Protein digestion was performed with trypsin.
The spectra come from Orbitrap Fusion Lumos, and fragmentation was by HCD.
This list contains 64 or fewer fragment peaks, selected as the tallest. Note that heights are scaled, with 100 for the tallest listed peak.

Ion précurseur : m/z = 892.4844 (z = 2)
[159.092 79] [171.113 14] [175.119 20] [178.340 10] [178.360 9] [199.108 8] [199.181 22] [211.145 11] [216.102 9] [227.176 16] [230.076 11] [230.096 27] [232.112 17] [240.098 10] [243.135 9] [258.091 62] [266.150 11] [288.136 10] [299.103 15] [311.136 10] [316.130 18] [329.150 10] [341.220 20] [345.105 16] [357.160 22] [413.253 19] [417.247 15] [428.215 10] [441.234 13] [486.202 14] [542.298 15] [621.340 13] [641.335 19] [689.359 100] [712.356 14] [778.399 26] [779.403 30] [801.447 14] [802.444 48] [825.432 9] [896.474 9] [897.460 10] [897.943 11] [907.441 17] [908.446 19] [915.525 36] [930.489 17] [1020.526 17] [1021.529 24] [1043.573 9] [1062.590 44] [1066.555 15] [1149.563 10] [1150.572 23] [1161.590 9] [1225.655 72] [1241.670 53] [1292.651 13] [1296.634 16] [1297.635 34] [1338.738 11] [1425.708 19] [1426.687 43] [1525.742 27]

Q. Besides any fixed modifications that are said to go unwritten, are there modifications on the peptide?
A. No, there is none to report.

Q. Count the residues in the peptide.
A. 17 residues.

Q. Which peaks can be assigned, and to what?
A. y1 +R at 175.119; y7 at 689.359; y8 +L at 802.444; y9 +L at 915.525; y10 +F at 1062.590; y11 +Y at 1225.655; y12 +I at 1338.738; b2 +AV at 171.113; b5-18 at 428.215

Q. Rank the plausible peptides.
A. AVSTSIYFLLPSGSVSR
Probability correct: 99%

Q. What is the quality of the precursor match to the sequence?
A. The computed m/z is 892.4831; the error is therefore +1.5 ppm.